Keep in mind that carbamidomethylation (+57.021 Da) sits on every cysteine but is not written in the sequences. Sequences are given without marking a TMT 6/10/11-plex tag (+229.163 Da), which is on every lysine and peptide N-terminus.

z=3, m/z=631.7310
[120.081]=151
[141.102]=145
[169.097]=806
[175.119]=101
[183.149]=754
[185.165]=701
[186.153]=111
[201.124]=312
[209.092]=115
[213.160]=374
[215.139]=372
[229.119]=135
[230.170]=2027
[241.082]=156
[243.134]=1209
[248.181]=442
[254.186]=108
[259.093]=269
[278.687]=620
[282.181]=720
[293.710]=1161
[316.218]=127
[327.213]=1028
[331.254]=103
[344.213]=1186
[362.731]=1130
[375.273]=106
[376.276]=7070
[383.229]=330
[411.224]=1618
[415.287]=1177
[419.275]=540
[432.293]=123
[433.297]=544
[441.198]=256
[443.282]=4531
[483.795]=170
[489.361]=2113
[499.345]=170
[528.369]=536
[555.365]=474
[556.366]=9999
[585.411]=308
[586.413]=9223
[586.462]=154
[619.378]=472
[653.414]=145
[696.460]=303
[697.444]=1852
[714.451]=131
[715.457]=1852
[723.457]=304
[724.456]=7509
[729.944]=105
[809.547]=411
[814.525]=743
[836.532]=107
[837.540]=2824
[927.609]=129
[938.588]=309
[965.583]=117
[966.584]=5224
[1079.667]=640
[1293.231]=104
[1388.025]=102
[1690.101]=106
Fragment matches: y1 +K (376.276), y2 +I (489.361), y3 +P (586.413), y3^2 (293.710), y4 +E (715.457), y5 +V (814.525), y6 +L (927.609), b1 +N (344.213), b2 +V (443.282), b3 +I (556.366), b4 +P (653.414), b5 +A (724.456), b6 +L (837.540), b7 +E (966.584), b8 +L (1079.667), y4-18 (697.444), a1 (316.218), a2 (415.287), a3 (528.369), a5 (696.460), a6 (809.547), a7 (938.588), int(PA-28) (141.102), int(PA) (169.097), int(VI-28) (185.165), int(VE-28) (201.124), int(VI) (213.160), int(LE-28) (215.139), int(VE) (229.119), int(LE) (243.134), int(IPA) (282.181), int(PALE) (411.224), tag ion (230.170)
First choice: NVIPALELVEPIK
Assignment confidence: secure
Chemical formula: C83[13C]8H155N17[15N]2O23; Error: -2.1 ppm; Bonds covered: 12 of 12; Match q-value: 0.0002; Protein: Prosaposin (PSAP, P07602); Protein positions: 291-303; Stretches of unproven order: none

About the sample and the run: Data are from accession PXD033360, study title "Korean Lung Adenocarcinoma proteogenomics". Sample from Homo sapiens. Conditions of this sample: material: lung tissue; clinical group: never-smoker lung adenocarcinoma without EGFR or ALK alteration; extract: tryptic peptides, high-pH reversed-phase fraction, global proteome; fraction: 10. The protease here was trypsin. Tandem mass spectra were obtained on Q Exactive by means of HCD fragmentation.